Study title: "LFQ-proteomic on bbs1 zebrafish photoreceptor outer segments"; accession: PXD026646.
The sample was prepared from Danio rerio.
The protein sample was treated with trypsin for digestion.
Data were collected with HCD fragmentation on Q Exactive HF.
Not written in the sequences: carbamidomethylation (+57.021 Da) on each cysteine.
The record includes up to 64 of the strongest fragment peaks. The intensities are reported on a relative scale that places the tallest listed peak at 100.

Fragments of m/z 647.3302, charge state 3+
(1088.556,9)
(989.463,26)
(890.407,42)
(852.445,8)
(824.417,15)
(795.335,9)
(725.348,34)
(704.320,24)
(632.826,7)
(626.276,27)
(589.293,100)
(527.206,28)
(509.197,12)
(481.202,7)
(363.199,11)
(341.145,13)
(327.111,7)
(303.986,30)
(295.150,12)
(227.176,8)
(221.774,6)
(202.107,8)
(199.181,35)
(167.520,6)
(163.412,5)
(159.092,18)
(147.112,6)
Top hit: IIPGADADVVVWDPESTR, fairly confident, 90%
Calculated mass: 1938.9687 Da
Intensity explained: 63%
Bond coverage: 7 of 17
Taxon: Danio rerio
Observed mass: 1938.969 Da
Residues the ladder does not order: P3-V9, P14-E15, S16-R18
Interpreted peaks:
(1088.556,9) = n/a
(989.463,26) = y8
(890.407,42) = y7
(852.445,8) = b9
(824.417,15) = n/a
(795.335,9) = n/a
(725.348,34) = n/a
(704.320,24) = y6
(632.826,7) = n/a
(626.276,27) = n/a
(589.293,100) = y5
(527.206,28) = int PGADAD
(509.197,12) = n/a
(481.202,7) = n/a
(363.199,11) = y3
(341.145,13) = int PGAD
(327.111,7) = n/a
(303.986,30) = n/a
(295.150,12) = y5++
(227.176,8) = b2
(221.774,6) = n/a
(202.107,8) = n/a
(199.181,35) = a2
(167.520,6) = n/a
(163.412,5) = n/a
(159.092,18) = imm. W
(147.112,6) = n/a